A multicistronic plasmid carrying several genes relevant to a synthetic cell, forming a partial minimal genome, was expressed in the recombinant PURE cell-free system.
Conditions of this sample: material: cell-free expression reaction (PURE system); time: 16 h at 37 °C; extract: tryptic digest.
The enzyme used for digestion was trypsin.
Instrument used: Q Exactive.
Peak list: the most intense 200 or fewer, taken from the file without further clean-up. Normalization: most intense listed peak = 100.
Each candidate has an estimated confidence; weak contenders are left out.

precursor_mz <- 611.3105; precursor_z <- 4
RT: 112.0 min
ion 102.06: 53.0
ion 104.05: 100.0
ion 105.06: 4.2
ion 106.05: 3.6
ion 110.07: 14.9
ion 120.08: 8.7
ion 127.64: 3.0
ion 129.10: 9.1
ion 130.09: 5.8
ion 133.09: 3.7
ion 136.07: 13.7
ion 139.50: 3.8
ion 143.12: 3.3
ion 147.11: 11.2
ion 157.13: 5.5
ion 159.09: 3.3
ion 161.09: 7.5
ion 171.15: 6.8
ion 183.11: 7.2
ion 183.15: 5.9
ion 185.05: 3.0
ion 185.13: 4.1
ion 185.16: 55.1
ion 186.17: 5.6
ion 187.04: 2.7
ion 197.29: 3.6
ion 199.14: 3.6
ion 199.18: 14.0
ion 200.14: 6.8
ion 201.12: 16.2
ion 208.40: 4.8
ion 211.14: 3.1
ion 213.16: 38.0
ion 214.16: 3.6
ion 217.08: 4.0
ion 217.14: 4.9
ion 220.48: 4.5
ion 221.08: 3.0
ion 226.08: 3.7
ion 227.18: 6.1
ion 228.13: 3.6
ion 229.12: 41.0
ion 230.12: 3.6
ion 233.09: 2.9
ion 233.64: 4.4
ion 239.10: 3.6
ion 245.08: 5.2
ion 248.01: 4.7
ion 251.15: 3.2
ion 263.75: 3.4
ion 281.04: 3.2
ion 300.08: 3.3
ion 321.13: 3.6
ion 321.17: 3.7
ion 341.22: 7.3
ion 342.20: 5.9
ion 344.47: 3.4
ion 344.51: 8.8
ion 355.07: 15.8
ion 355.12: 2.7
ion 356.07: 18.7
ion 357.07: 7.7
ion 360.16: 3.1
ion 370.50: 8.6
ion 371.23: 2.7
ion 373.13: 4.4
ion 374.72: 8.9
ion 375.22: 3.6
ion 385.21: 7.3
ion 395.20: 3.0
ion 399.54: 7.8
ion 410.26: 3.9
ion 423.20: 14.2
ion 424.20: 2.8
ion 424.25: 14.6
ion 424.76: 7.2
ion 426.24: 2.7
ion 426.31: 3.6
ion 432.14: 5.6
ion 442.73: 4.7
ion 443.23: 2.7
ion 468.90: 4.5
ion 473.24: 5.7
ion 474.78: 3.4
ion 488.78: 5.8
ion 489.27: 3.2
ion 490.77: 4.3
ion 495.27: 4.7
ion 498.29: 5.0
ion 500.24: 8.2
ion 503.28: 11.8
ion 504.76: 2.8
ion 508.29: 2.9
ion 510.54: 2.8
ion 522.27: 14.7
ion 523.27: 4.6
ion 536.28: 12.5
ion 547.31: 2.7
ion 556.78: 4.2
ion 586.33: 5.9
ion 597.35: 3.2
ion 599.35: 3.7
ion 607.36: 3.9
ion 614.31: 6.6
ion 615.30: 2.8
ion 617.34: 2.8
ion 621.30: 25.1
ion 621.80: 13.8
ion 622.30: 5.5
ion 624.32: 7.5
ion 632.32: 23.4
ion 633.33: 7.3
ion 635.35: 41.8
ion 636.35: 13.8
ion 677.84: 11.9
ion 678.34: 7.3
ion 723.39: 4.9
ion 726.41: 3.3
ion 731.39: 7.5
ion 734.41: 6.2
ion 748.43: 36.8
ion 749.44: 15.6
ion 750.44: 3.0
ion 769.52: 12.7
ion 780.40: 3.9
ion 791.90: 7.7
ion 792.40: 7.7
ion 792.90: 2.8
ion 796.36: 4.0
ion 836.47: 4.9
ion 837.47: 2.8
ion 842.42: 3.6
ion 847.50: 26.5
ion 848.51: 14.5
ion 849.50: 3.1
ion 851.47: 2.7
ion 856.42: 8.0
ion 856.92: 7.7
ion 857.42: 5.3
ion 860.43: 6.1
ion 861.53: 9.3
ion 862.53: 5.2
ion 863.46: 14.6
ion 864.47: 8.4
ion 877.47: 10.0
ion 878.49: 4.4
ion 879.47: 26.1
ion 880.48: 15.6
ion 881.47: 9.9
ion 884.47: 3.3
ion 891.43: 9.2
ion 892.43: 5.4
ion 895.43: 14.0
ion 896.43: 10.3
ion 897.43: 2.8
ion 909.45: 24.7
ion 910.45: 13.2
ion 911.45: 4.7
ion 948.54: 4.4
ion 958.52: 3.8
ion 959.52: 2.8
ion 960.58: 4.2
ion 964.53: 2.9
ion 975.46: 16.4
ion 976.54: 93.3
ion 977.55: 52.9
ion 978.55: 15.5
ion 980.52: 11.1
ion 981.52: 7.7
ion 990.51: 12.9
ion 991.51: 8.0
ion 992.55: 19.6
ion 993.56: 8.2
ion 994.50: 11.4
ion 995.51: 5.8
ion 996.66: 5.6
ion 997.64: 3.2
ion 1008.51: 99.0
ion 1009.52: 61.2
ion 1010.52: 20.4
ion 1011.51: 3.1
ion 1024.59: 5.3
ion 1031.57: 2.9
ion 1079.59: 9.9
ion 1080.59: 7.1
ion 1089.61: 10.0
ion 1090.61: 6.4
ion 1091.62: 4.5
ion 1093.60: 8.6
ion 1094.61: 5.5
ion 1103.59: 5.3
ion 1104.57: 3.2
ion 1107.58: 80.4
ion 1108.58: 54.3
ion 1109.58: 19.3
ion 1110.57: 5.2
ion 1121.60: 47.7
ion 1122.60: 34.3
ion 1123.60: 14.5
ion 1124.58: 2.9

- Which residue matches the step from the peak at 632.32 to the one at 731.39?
  The two peaks differ by 99.07; this matches valine (V), residue mass 99.07.

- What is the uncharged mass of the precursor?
  First m/z − 1.00728, then × 4: 2441.213 Da.

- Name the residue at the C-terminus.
  K, that is, lysine.

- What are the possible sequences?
  LDRDIRDPMELLDEVENELK
How sure: 99%
Runners-up: none in contention

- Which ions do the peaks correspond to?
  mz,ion
102.06,imm(E)
104.05,imm(M)
105.06,imm(M) iso1
129.10,y1-18
130.09,y1-17
147.11,y1
201.12,a2
229.12,b2
230.12,b2 iso1
342.20,LLD internal
355.12,ENE-18 internal
371.23,y3-18
373.13,ENE internal
442.73,b7^2
443.23,b7^2 iso1
500.24,b4
503.28,y4
556.78,b9^2
614.31,y5-18
615.30,y5-17
621.30,b10^2
621.80,b10^2 iso1
622.30,b10^2 iso2
632.32,y5
633.33,y5 iso1
677.84,b11^2
678.34,b11^2 iso1
731.39,y6
791.90,b13^2
792.40,b13^2 iso1
792.90,b13^2 iso2
842.42,y7-18
856.42,b14^2
856.92,b14^2 iso1
857.42,b14^2 iso2
860.43,y7
884.47,b7
897.43,b15-17^2
975.46,y8

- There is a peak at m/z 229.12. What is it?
  m/z: 229.12 | Ion: b2 | Description: the first 2 residues (LD), charge 1+

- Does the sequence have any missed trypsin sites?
  2, namely after R3 and R6.

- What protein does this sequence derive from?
  Peptide chain release factor 3 (prfC, P0A7I6, Escherichia coli), residues 144 to 163.